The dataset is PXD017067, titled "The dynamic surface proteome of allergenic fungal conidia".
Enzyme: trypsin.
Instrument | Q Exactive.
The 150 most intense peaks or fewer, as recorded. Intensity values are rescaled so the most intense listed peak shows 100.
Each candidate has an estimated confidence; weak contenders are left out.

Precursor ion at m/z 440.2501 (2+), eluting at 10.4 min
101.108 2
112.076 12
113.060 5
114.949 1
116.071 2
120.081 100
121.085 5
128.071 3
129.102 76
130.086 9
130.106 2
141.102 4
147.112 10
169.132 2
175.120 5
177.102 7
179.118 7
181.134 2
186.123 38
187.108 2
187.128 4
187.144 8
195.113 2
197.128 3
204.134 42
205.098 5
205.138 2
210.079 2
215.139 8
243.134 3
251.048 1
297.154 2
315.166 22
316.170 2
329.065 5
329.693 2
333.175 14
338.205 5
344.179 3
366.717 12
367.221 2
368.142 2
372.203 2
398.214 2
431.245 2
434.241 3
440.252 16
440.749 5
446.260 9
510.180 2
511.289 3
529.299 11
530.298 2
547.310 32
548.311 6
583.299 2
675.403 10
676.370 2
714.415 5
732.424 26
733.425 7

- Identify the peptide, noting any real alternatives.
  FGKTIEGK [very strong, 99%]

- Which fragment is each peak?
  147.112,y_1
204.134,y_2
333.175,y_3
446.260,y_4
547.310,y_5
675.403,y_6
338.205,y_6 2+
732.424,y_7
366.717,y_7 2+
205.098,b_2
434.241,b_4
676.370,b_6
129.102,y_1-H2O
130.086,y_1-NH3
186.123,y_2-H2O
187.108,y_2-NH3
315.166,y_3-H2O
529.299,y_5-H2O
329.693,y_6-NH3 2+
714.415,y_7-H2O
177.102,a_2
431.245,p-H2O 2+
440.252,p 2+
187.144,TI-CO internal
197.128,TI-H2O internal
215.139,TI internal
243.134,IE internal
344.179,TIE internal
101.108,K immonium
120.081,F immonium
121.085,F immonium isotope
130.106,y_1-H2O isotope
187.128,y_2-H2O isotope
205.138,y_2 isotope
316.170,y_3-H2O isotope
367.221,y_7 2+ isotope
440.749,p 2+ isotope
530.298,y_5-H2O isotope
548.311,y_5 isotope
733.425,y_7 isotope

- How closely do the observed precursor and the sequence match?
  By calculation the m/z is 440.2504, which means an error of -0.6 ppm.

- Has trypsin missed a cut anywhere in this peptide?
  Number missed: 1, directly after K3.

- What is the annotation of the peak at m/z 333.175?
  The ion at m/z 333.175 is y_3, corresponding to the last 3 residues (EGK), charge 1+.

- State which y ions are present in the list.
  y1, y2, y3, y4, y5, y6 and y7.